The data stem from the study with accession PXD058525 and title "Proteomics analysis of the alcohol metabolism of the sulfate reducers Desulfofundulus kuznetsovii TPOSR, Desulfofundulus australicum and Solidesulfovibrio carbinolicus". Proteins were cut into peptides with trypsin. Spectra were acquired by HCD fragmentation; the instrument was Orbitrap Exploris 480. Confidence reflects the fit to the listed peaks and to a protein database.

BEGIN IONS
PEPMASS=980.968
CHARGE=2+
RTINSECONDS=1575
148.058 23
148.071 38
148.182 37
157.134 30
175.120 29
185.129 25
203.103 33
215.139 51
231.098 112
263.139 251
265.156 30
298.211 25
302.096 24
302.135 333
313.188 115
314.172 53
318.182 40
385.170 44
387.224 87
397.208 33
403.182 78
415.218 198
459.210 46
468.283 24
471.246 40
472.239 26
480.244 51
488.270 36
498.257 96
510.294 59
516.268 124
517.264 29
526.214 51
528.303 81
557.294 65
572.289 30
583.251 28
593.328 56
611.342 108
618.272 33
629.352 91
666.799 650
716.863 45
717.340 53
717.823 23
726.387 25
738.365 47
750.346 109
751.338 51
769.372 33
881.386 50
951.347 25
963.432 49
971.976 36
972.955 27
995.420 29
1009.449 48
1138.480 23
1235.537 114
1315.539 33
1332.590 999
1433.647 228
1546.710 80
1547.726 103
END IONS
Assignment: TEAILTPPEQMPGEEYR
Confidence: very high
Modified residues: none
Formula: C85H133N21O30S
Intensity explained: 68%
From protein: Transcription termination/antitermination protein NusA (nusA, A0A1M6B4K7)
Neutral mass: 1959.921 Da
Labelled peaks:
175.120 y(1)
750.346 y(6)
881.386 y(7)
1009.449 y(8)
1138.480 y(9)
1235.537 y(10)
618.272 y(10)++
1332.590 y(11)
666.799 y(11)++
1433.647 y(12)
1546.710 y(13)
231.098 b(2)
302.135 b(3)
415.218 b(4)
528.303 b(5)
629.352 b(6)
397.208 b(4)-H2O
510.294 b(5)-H2O
611.342 b(6)-H2O
203.103 a(2)
387.224 a(4)
157.134 int(AI-CO)
185.129 int(AI)
215.139 int(LT)
298.211 int(AIL)
314.172 int(EAI)
583.251 int(PPEQM)
1547.726 y(13) iso1